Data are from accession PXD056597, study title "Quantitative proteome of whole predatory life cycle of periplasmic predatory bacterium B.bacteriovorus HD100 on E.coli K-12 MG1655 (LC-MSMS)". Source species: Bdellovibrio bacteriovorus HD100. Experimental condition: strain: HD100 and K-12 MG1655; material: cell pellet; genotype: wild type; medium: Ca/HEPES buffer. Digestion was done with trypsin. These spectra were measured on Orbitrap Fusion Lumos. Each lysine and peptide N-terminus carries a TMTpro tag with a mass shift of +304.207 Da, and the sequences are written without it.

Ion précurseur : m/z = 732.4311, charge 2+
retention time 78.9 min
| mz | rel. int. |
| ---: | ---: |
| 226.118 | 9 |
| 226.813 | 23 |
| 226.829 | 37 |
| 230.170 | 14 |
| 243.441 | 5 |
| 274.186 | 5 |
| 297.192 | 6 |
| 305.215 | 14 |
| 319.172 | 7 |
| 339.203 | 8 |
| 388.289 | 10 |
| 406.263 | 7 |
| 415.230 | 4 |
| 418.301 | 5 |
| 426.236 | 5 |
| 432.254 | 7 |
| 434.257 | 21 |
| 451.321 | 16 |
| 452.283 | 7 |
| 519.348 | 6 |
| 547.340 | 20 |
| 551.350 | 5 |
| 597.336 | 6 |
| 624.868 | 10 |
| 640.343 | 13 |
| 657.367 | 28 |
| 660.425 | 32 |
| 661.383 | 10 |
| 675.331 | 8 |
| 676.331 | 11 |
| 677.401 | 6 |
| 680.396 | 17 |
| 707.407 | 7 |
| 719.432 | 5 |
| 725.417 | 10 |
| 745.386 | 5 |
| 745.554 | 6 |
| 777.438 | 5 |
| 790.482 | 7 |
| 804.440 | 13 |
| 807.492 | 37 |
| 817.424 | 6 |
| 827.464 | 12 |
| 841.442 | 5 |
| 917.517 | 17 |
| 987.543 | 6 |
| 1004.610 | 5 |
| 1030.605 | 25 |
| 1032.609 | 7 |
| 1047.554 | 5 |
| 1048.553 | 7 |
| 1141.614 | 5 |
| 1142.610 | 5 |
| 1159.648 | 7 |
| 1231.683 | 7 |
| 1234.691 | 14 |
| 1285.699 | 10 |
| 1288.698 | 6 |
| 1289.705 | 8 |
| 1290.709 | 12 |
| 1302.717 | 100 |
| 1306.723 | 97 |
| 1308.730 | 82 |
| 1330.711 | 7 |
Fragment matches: 305.215 intact tag | 319.172 y3+ | 339.203 internal PQL | 406.263 a1+ | 415.230 y4-NH3+ | 426.236 internal PQLS | 432.254 y4+ | 434.257 b1+ | 519.348 a2+ | 547.340 b2+ | 640.343 y6-NH3+ | 657.367 y6+ | 660.425 b3+ | 804.440 y7+ | 807.492 b4+ | 917.517 y8+ | 1004.610 a6+ | 1030.605 y9+ | 1032.609 b6+
Proposed sequence: EILFPQLSGR
Est. probability: 99%
Elemental formula: C61[13C]7H111N15[15N]2O18
Calculated monoisotopic mass: 1462.8469 Da
Mass error: +0.5 ppm
Bonds covered: 6 of 9
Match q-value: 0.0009
Residues whose order the peaks leave open: P5-Q6, S8-R10